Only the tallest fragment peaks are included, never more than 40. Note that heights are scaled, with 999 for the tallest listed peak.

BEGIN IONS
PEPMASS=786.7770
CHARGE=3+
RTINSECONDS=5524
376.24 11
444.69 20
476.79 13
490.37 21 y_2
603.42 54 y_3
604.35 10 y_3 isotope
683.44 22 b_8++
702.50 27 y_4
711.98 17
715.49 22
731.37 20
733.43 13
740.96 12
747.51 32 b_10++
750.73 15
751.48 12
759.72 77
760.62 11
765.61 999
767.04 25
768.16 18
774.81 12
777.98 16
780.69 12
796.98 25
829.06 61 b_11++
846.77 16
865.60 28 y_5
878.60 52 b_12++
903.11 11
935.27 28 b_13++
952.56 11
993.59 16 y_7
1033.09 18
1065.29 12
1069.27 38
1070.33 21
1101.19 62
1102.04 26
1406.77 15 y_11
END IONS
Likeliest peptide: [TMT6plex]-M[Oxidation]MSK[TMT6plex]PQTSGAYVLNK[TMT6plex]
Confidence in the match: toss-up, 60%
Close rivals: [TMT6plex]-MM[Oxidation]SK[TMT6plex]PQTSGAYVLNK[TMT6plex], toss-up, 40%
Localization is not certain.
Protein match: RNA-binding protein 27 (RBM27, Q9P2N5)
Residues: 731-745
Species: Homo sapiens

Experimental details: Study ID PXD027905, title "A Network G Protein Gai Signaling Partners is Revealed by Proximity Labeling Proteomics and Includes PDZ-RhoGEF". Organism(s): Homo sapiens. Reduction with DTT, chloroacetamide alkylation, trypsin digestion, C18 desalting, TMT10plex labeling, pooled, high-pH reversed-phase fractionation into 8 fractions; nano-LC C18 50 cm, Orbitrap Fusion, multinotch SPS-MS3 quantitation. Proteins were proteolysed with trypsin. The measurements used Orbitrap Fusion as the mass spectrometer and CID for fragmentation. Expect fragment mass errors of up to 0.5 m/z.